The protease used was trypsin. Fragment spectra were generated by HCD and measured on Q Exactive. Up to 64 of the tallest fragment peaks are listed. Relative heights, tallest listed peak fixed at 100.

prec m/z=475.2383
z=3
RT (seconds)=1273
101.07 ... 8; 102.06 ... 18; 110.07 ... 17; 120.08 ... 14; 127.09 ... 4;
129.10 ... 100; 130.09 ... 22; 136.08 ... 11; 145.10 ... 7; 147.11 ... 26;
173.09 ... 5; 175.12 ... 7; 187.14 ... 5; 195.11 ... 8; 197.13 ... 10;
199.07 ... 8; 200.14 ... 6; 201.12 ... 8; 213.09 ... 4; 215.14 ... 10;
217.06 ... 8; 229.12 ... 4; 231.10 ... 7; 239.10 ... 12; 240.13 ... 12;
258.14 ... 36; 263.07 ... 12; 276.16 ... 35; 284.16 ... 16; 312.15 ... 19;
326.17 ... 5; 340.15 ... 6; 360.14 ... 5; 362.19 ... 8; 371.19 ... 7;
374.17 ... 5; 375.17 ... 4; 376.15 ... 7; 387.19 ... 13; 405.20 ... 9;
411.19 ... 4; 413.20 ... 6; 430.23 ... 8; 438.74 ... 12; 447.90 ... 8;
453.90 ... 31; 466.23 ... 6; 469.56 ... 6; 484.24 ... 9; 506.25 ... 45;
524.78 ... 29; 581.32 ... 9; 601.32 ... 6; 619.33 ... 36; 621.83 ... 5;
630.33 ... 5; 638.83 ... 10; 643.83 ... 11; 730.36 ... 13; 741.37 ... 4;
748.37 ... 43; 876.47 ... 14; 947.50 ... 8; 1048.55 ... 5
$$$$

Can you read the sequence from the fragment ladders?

The precursor ion (m/z 475.2383, charge 3+) has a neutral mass of 1422.693 Da.

y ladder as read from the C-terminus, with water plus a proton (19.018) as the base:
y1 147.11: +128.09 = K
y2 276.16: +129.05 = E
y3 405.20: +129.04 = E
y4 506.25: +101.05 = T
y5 619.33: +113.08 = L/I
y6 748.37: +129.04 = E
y7 876.47: +128.10 = K
y8 947.50: +71.03 = A
y9 1048.55: +101.05 = T
MH+ exceeds the last y ion by 375.15, corresponding to a gap, not read here

Take a proton (1.007) as the start and read the b series from the N-terminus:
b2 263.07: +262.06 = a mass that would fit D + M(+15.99), or M + M
b3 376.15: +113.08 = L/I

These singly charged ions give only part of the sequence: [gap 262.06]LTAKELTEEK. Mass does not tell L from I, so L stands for either.

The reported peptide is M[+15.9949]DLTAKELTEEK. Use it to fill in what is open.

262.06 = M[+15.9949]D (calculated 262.062)
Its calculated mass is 1422.691 Da, and the precursor gives 1422.693.

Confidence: 0.99
Identified fragments:
m/z 102.06: imm(E)
m/z 129.10: y1-H2O+
m/z 130.09: y1-NH3+
m/z 145.10: int(TA-CO)
m/z 147.11: y1+
m/z 173.09: int(TA)
m/z 187.14: int(LT-CO)
m/z 197.13: int(LT-H2O)
m/z 199.07: b2-CH4SO+
m/z 200.14: int(AK)
m/z 201.12: int(DL-CO)
m/z 213.09: int(TE-H2O)
m/z 215.14: int(LT)
m/z 229.12: int(DL)
m/z 231.10: int(TE)
m/z 258.14: y2-H2O+
m/z 263.07: b2+
m/z 276.16: y2+
m/z 312.15: b3-CH4SO+
m/z 360.14: int(TEE)
m/z 376.15: b3+
m/z 387.19: y3-H2O+
m/z 405.20: y3+
m/z 413.20: b4-CH4SO+
m/z 430.23: y7-NH3++
m/z 438.74: y7++
m/z 453.90: precursor-CH4SO+++
m/z 469.56: precursor-NH3+++
m/z 484.24: b5-CH4SO+
m/z 506.25: y4+
m/z 524.78: y9++
m/z 581.32: y10++
m/z 601.32: y5-H2O+
m/z 619.33: y5+
m/z 630.33: y11-NH3++
m/z 638.83: y11++
m/z 730.36: y6-H2O+
m/z 741.37: b7-CH4SO+
m/z 748.37: y6+
m/z 876.47: y7+
m/z 947.50: y8+
m/z 1048.55: y9+